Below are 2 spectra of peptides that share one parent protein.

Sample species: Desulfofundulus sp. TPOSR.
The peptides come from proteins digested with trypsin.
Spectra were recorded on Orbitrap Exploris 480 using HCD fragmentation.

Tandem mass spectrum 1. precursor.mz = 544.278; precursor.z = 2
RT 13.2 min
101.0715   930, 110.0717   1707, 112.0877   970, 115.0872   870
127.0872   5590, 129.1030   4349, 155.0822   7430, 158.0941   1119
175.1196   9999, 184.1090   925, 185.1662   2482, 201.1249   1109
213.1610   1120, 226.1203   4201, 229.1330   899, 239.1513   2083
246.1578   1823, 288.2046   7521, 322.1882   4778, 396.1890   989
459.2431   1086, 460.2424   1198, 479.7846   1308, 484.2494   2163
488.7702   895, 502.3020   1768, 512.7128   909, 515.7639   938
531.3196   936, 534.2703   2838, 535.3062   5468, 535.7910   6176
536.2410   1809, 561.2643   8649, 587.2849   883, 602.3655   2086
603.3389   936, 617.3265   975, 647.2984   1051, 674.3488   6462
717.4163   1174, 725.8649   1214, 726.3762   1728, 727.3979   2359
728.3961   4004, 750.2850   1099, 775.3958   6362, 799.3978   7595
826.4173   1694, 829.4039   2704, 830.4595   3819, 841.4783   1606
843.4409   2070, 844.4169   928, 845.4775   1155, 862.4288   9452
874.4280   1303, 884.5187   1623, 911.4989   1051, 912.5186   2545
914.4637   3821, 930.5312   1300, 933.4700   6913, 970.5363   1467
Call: GPASTIGEEAR
ID confidence: 99%
Also possible: none close
Ions assigned:
y1 175.1196
y8 862.4288
y5 561.2643
b2 155.0822
y9 933.4700
y6 674.3488
y7 775.3958
a2 127.0872
b3 226.1203
y2 246.1578
y1-NH3 158.0941
b5-H2O 396.1890
imm(R-NH3) 112.0877
y10^2 515.7639
y8-H2O 844.4169
y2-NH3 229.1330

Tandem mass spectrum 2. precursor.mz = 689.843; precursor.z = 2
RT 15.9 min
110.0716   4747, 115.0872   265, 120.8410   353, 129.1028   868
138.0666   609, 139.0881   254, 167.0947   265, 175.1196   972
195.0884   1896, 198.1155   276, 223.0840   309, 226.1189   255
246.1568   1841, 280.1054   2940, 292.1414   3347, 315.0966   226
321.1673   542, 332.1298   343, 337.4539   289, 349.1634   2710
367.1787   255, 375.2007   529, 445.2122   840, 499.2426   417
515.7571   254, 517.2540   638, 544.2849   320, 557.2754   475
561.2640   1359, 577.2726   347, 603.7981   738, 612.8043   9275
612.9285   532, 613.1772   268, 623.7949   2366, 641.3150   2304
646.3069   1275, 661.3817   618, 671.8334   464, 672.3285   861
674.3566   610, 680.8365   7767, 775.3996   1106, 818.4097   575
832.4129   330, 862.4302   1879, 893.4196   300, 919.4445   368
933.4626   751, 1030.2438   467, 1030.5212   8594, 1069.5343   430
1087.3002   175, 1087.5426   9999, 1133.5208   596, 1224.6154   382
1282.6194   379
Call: PGHGPASTIGEEAR
ID confidence: 99%
Also possible: none close
Ions assigned:
y11 1087.5426
y12^2 612.8043
y10 1030.5212
parent-H2O^2 680.8365
imm(H) 110.0716
b3 292.1414
b4 349.1634
y13^2 641.3150
internal GH 195.0884
y8 862.4302
y2 246.1568
y5 561.2640
y7 775.3996
y1 175.1196
y9 933.4626
y12-H2O^2 603.7981
b6 517.2540
b12 1133.5208
a4 321.1673
y3 375.2007
y11-H2O 1069.5343
b6-H2O 499.2426
internal GH-CO 167.0947
internal GPA 226.1189

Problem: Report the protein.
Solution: Glyoxylase, beta-lactamase superfamily II (SAMN02745219_02307, A0A1M6IEQ9, Desulfofundulus thermosubterraneus).

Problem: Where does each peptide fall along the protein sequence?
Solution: PGHGPASTIGEEAR (187-200), GPASTIGEEAR (190-200).

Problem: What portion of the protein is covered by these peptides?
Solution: The peptides include 14 of the 209 residues of the protein (7%).